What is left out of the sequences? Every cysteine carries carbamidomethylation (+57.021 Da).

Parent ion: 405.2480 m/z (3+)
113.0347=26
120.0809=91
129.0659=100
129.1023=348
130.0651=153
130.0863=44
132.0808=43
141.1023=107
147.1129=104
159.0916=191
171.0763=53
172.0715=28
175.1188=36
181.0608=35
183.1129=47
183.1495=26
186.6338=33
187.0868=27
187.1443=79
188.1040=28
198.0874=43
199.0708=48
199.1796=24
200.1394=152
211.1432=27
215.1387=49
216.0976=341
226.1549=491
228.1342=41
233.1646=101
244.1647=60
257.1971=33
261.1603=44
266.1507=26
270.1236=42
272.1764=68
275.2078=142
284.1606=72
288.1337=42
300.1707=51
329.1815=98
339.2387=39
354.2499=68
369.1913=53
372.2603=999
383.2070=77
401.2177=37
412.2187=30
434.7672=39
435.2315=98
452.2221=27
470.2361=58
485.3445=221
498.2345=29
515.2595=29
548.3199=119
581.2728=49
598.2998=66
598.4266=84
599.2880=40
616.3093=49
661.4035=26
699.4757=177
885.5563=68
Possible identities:
1) TNIWTIIPKK, probability 99%
Chemical formula: C58H96N14O14 | Calculated mass: 1212.7230 Da | Cleavages seen: 8 of 9
Fragment ions:
113.0347=26 ?
120.0809=91 ?
129.0659=100 ?
129.1023=348 y1-H2O
130.0651=153 ?
130.0863=44 y1-NH3
132.0808=43 ?
141.1023=107 ?
147.1129=104 y1
159.0916=191 Imm-W
171.0763=53 ?
172.0715=28 ?
175.1188=36 ?
181.0608=35 ?
183.1129=47 ?
183.1495=26 int IP-CO
186.6338=33 y3^2+
187.0868=27 ?
187.1443=79 int TI-CO
188.1040=28 a2
198.0874=43 b2-H2O
199.0708=48 b2-NH3
199.1796=24 ?
200.1394=152 int NI-CO
211.1432=27 int IP
215.1387=49 int TI
216.0976=341 b2
226.1549=491 int PK
228.1342=41 int NI
233.1646=101 ?
244.1647=60 ?
257.1971=33 y2-H2O
261.1603=44 ?
266.1507=26 ?
270.1236=42 int WT-H2O
272.1764=68 int IW-CO
275.2078=142 y2
284.1606=72 ?
288.1337=42 int WT
300.1707=51 int IW
329.1815=98 b3
339.2387=39 int IPK
354.2499=68 y3-H2O
369.1913=53 ?
372.2603=999 y3
383.2070=77 int IWT-H2O
401.2177=37 int IWT
412.2187=30 ?
434.7672=39 y7-NH3^2+
435.2315=98 ?
452.2221=27 ?
470.2361=58 ?
485.3445=221 y4
498.2345=29 b4-NH3
515.2595=29 b4
548.3199=119 ?
581.2728=49 ?
598.2998=66 b5-H2O
598.4266=84 y5
599.2880=40 b5-NH3
616.3093=49 b5
661.4035=26 ?
699.4757=177 y6
885.5563=68 y7

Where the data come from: Experimental condition: run type: standard. The peptide ions were fragmented by HCD. The peptides are synthetic standards.